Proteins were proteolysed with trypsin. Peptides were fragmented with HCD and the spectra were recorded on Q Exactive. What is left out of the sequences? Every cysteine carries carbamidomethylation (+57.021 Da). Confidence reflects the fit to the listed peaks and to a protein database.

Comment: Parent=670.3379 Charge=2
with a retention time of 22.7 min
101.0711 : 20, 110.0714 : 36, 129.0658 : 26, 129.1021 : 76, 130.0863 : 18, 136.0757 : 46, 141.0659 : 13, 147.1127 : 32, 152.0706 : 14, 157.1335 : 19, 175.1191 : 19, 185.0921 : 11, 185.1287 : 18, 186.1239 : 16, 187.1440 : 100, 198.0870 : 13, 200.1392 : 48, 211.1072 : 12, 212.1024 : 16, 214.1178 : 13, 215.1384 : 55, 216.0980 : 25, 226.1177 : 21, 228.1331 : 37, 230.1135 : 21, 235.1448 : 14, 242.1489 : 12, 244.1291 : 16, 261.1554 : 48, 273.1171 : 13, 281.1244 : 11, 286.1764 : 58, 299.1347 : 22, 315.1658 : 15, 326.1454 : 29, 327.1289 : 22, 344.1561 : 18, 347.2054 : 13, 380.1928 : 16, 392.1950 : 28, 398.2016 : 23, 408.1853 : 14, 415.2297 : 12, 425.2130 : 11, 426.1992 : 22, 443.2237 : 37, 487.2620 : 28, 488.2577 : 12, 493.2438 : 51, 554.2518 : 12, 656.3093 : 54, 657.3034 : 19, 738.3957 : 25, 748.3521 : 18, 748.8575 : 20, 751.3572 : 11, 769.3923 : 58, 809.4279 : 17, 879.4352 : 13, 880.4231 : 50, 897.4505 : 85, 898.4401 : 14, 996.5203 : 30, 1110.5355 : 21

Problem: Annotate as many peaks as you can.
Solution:
- 897.4505: y7
- 129.1021: y1-H2O
- 769.3923: y6
- 656.3093: y5
- 493.2438: y4
- 880.4231: y7-NH3
- 200.1392: int VQ-CO
- 261.1554: y2
- 136.0757: immonium Y
- 228.1331: int VQ
- 443.2237: b5
- 147.1127: y1
- 996.5203: y8
- 326.1454: b4-H2O
- 392.1950: y3
- 129.0658: b2
- 216.0980: int TN
- 327.1289: b4-NH3
- 426.1992: b5-NH3
- 230.1135: b3
- 101.0711: a2
- 130.0863: y1-NH3
- 344.1561: b4
- 212.1024: b3-H2O
- 186.1239: int NV-CO
- 244.1291: y2-NH3
- 315.1658: int TNV
- 879.4352: y7-H2O
- 214.1178: int NV
- 198.0870: int TN-H2O
- 273.1171: int GTN
- 242.1489: int QL
- 415.2297: a5
- 554.2518: b6-NH3
- 425.2130: b5-H2O

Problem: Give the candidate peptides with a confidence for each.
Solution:
- AGTNVQLYTMNK | 0.99

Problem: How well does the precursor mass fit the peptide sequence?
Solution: Calc. m/z 670.3374, error +0.8 ppm.

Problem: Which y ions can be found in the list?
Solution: y1, y2, y3, y4, y5, y6, y7 and y8.

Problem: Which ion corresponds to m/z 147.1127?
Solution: m/z 147.1127 is due to y1, that is, the last residue (K), charge 1+.